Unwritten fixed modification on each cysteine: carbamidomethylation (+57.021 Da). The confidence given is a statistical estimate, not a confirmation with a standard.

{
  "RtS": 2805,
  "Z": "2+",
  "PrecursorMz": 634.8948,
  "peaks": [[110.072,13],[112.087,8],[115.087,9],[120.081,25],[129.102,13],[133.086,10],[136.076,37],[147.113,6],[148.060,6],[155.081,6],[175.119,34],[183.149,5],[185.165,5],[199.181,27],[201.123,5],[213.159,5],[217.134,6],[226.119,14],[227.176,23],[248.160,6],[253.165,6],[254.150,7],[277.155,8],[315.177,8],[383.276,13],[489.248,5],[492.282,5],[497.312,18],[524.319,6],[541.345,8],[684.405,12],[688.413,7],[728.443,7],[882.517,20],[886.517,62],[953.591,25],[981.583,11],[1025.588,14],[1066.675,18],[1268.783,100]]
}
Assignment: LLRPTFPGVIR
Estimated confidence: 0.99
Next best: none
Modifications: none
Elemental formula: C60H101N17O13
Theoretical neutral mass: 1267.7765 Da
Precursor mass error: -1.1 ppm
Intensity explained: 66%
Protein match: UDP-glucose:glycoprotein glucosyltransferase 1 (Uggt1, Q6P5E4)
Organism: Mus musculus
Neutral mass: 1267.775 Da
Peptide ends: one end was not made by the enzyme
Order taken from the database: P4-T5, P7-G8
Marked peaks: parent = 1268.783, y8 = 886.517, y1 = 175.119, a2 = 199.181, imm. F = 120.081, a9 = 953.591, b2 = 227.176, b8 = 882.517, y9-NH3 = 1025.588, b3 = 383.276, b9 = 981.583, imm. R-NH3 = 112.087, y5 = 541.345, y6 = 688.413, b6 = 728.443, int(PGV) = 254.150, y5-NH3 = 524.319, int(PG) = 155.081, int(VI-CO) = 185.165, int(VI) = 213.159

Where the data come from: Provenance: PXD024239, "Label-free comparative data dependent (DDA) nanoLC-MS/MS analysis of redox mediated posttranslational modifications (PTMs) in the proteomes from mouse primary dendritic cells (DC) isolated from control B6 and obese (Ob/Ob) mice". Sample origin: Mus musculus. Digestion: trypsin. Which instrument? Q Exactive HF.